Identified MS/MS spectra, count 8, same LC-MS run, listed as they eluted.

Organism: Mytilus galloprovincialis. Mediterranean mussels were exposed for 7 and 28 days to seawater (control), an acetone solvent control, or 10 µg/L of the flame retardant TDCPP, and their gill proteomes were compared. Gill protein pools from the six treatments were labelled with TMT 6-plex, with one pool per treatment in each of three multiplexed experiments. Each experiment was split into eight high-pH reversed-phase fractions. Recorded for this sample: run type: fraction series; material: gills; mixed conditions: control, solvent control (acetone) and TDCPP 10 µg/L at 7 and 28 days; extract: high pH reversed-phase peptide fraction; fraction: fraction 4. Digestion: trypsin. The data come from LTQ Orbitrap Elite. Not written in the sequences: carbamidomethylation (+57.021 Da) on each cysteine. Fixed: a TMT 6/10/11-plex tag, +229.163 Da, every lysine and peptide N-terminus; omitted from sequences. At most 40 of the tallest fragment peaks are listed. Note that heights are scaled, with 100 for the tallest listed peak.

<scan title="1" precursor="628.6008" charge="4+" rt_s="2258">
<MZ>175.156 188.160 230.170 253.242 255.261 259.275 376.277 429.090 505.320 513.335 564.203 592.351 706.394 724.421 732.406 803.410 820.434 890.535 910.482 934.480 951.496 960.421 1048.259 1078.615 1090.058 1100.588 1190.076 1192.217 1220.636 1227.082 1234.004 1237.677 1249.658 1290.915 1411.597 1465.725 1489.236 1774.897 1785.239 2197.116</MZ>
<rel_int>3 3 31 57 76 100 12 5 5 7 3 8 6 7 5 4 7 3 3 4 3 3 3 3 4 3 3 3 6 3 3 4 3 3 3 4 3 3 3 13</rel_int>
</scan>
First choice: SKTDSENKNNNSEK
ID confidence: 90%
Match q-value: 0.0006
Explained peaks: 230.170 [whole tag] | 376.277 [y1] | 592.351 [y3] | 820.434 [y5] | 706.394 [y4] | 505.320 [y2] | 732.406 [y13+++] | 803.410 [y5-NH3] | 934.480 [y6] | 890.535 [b4]

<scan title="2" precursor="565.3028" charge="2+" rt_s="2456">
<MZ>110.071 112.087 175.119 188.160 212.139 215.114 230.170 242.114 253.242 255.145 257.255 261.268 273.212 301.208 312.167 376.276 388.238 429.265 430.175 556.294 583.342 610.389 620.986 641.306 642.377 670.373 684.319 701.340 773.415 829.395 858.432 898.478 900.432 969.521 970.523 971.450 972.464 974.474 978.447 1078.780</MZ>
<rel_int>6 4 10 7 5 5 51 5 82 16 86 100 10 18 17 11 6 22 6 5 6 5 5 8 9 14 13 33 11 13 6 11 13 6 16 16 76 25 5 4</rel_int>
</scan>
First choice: AQPGSMGPR
ID confidence: 99%
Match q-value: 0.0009
Explained peaks: 230.170 [whole tag] | 701.340 [y7] | 429.265 [b2] | 301.208 [b1] | 312.167 [y3-NH3] | 255.145 [y2-NH3] | 670.373 [b5] | 684.319 [y7-NH3] | 829.395 [y8] | 175.119 [y1] | 273.212 [a1] | 642.377 [a5] | 858.432 [b7] | 430.175 [internal-PGSMG] | 583.342 [b4] | 242.114 [internal-PGS] | 556.294 [parent-H2O++] | 112.087 [Imm-R-NH3]

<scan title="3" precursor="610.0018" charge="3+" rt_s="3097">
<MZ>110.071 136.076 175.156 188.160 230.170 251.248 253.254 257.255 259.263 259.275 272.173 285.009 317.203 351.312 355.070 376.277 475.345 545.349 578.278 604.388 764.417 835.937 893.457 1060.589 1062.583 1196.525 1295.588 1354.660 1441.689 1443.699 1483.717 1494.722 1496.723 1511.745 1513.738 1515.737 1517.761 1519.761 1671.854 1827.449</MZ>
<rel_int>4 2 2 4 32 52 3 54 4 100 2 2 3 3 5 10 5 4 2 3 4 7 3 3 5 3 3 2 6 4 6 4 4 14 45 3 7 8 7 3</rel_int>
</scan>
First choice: STCKECEVK
ID confidence: 90%
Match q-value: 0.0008
Explained peaks: 230.170 [whole tag] | 376.277 [y1] | 475.345 [y2] | 764.417 [y4] | 604.388 [y3] | 893.457 [y5] | 317.203 [b1] | 578.278 [b3]

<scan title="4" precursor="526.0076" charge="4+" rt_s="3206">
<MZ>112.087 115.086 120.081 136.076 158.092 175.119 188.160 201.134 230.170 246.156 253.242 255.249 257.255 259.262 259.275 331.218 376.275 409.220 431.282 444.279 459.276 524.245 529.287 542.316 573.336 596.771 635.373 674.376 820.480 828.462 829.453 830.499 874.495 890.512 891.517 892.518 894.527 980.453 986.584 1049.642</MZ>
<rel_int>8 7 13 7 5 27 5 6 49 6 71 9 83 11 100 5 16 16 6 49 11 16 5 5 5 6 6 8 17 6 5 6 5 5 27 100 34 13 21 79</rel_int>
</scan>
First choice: TQM(ox)FRPDQGDRDYAR
ID confidence: 90%
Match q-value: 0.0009
Explained peaks: 230.170 [whole tag] | 175.119 [y1] | 409.220 [y3] | 524.245 [y4] | 980.453 [y8] | 120.081 [Imm-F] | 459.276 [b2] | 112.087 [Imm-R-NH3] | 136.076 [Imm-Y] | 431.282 [a2] | 596.771 [y10++] | 246.156 [y2] | 542.316 [b3-CH4SO] | 158.092 [y1-NH3] | 331.218 [b1]

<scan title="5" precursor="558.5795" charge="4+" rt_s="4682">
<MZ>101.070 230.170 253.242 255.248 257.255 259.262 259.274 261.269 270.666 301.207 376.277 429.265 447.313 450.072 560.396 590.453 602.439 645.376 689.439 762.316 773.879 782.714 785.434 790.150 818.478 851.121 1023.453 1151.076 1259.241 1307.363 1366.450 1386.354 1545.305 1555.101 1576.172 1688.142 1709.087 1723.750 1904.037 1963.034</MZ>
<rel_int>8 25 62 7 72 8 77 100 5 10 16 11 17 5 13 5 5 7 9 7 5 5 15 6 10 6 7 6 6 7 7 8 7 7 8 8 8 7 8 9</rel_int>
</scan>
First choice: AQQLDKDREELAK
ID confidence: 99%
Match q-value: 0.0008
Explained peaks: 230.170 [whole tag] | 447.313 [y2] | 376.277 [y1] | 785.434 [b5] | 560.396 [y3] | 429.265 [b2] | 301.207 [b1] | 818.478 [y5] | 689.439 [y4] | 101.070 [Imm-Q]

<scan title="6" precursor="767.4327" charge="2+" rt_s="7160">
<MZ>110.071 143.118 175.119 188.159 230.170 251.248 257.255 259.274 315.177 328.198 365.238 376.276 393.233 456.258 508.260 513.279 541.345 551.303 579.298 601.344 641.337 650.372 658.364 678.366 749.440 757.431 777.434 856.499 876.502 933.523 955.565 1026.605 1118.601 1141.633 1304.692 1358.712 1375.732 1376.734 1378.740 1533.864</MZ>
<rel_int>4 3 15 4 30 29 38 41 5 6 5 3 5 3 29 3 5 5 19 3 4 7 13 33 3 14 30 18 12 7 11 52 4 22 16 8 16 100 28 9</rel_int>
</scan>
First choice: YDAVVVGAGGAGLR
ID confidence: 99%
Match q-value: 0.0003
Explained peaks: 1026.605 [y12] | 678.366 [b4] | 230.170 [whole tag] | 777.434 [b5] | 508.260 [b2] | 1141.633 [y13] | 579.298 [b3] | 856.499 [y10] | 175.119 [y1] | 757.431 [y9] | 658.364 [y8] | 876.502 [b6] | 955.565 [y11] | 1533.864 [parent] | 933.523 [b7] | 650.372 [a4] | 328.198 [y3-NH3] | 551.303 [a3] | 365.238 [a1] | 393.233 [b1] | 641.337 [y8-NH3] | 1118.601 [b10] | 601.344 [y7] | 456.258 [y5-NH3] | 513.279 [y6-NH3] | 749.440 [a5]

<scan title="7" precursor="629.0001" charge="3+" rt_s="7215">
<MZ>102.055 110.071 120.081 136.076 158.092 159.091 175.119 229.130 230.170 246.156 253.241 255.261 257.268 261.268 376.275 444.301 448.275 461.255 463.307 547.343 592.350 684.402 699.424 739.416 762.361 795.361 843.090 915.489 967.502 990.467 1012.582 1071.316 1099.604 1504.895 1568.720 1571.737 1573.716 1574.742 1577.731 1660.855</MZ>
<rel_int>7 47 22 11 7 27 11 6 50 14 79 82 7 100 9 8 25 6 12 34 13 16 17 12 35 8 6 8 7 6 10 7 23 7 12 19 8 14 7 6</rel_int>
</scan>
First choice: SGSWDIDRFESK
ID confidence: 99%
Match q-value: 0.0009
Explained peaks: 230.170 [whole tag] | 762.361 [b5] | 159.091 [Imm-W] | 120.081 [Imm-F] | 592.350 [y3] | 739.416 [y4] | 463.307 [y2] | 376.275 [y1] | 102.055 [Imm-E] | 990.467 [b7] | 461.255 [b3]

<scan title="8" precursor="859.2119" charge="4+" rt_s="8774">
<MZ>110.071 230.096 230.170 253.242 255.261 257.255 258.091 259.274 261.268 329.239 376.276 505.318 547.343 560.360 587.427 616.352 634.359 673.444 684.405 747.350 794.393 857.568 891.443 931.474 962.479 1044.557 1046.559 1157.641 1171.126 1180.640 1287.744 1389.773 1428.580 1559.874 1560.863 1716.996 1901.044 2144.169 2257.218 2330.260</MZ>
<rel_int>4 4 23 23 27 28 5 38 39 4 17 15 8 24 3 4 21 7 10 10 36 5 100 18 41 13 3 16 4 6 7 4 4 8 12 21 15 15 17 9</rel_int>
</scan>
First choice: KIQCALDREDTIIENTIAPCEEK
ID confidence: 90%
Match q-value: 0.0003
Explained peaks: 891.443 [y5] | 962.479 [y6] | 794.393 [y4] | 230.170 [whole tag] | 634.359 [y3] | 931.474 [y14++] | 376.276 [y1] | 2144.169 [b14] | 505.318 [y2] | 1287.744 [b7] | 258.091 [internal-PC] | 616.352 [y3-H2O] | 1171.126 [b16-H2O++] | 230.096 [internal-PC-CO] | 587.427 [b1]